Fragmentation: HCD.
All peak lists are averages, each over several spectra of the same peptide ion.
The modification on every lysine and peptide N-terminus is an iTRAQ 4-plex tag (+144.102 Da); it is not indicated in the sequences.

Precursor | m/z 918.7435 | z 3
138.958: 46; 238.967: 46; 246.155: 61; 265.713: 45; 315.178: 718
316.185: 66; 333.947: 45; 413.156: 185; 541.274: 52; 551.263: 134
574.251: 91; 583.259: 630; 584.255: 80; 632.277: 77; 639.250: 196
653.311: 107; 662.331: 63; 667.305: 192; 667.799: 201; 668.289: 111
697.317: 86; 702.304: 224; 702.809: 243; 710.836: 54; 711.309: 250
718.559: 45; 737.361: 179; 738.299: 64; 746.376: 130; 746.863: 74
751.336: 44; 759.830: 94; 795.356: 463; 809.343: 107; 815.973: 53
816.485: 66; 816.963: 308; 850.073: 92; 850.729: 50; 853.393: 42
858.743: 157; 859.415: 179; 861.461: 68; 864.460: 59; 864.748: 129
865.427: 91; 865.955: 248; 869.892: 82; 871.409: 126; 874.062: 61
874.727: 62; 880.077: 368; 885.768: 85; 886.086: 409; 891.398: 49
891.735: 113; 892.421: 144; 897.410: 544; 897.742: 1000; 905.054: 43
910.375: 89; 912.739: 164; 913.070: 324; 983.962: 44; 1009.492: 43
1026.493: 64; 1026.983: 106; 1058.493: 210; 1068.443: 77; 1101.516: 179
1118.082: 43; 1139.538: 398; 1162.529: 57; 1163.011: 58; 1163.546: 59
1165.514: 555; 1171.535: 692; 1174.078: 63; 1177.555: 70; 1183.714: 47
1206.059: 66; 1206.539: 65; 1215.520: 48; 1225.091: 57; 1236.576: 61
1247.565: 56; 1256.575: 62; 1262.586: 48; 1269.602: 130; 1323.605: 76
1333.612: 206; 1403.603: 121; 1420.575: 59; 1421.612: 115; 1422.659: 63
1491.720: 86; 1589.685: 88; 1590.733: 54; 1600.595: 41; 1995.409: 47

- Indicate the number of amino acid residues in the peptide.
  A total of 24 residues.

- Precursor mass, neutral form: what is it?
  Taking the proton mass 1.00728 off the m/z and then multiplying by 3 gives 2753.209 Da.

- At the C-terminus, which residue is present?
  R, that is, arginine.

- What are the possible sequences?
  TS(ph)PEPQRENASPAPGTTAEEAM(ox)SR
P(correct): 0.99

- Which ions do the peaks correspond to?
  * 246.155 = b1
* 315.178 = b2-H3PO4
* 316.185 = b2-H3PO4 M+1
* 413.156 = b2
* 541.274 = b4-H3PO4
* 551.263 = y11-CH4SO²⁺
* 574.251 = y11-H2O²⁺
* 583.259 = y11²⁺
* 632.277 = b9²⁺
* 639.250 = b4
* 662.331 = b11-H3PO4²⁺
* 667.305 = y13²⁺
* 667.799 = b10²⁺
* 702.304 = b11-H2O²⁺
* 702.809 = b11-NH3²⁺
* 710.836 = y14²⁺
* 711.309 = b11²⁺
* 737.361 = int PEPQRE
* 738.299 = y6
* 746.376 = b13-H3PO4²⁺
* 751.336 = b12-NH3²⁺
* 759.830 = b12²⁺
* 795.356 = b13²⁺
* 809.343 = y7
* 886.086 = p-H3PO4³⁺
* 897.410 = p-CH4SO³⁺
* 897.742 = p-CH4SO³⁺ M+1
* 910.375 = y8
* 912.739 = p-H2O³⁺
* 913.070 = p-NH3³⁺
* 1026.493 = y20-CH4SO²⁺
* 1026.983 = y20-CH4SO²⁺ M+1
* 1058.493 = y20²⁺
* 1068.443 = y10
* 1101.516 = y11-CH4SO
* 1139.538 = y22-CH4SO²⁺
* 1162.529 = y22-H2O²⁺
* 1163.011 = y22-NH3²⁺
* 1165.514 = y11
* 1171.535 = y22²⁺
* 1206.059 = y23-H3PO4²⁺
* 1236.576 = y12
* 1269.602 = y13-CH4SO
* 1323.605 = b11-H3PO4
* 1333.612 = y13
* 1403.603 = b11-H2O
* 1421.612 = b11
* 1589.685 = b13

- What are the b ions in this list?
  b1, b2, b4, b9, b10, b11, b12 and b13.

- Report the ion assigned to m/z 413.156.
  mz=413.156; ion=b2; description=the first 2 residues (TS), charge 1+

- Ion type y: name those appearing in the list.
  y6, y7, y8, y10, y11, y12, y13, y14, y20 and y22.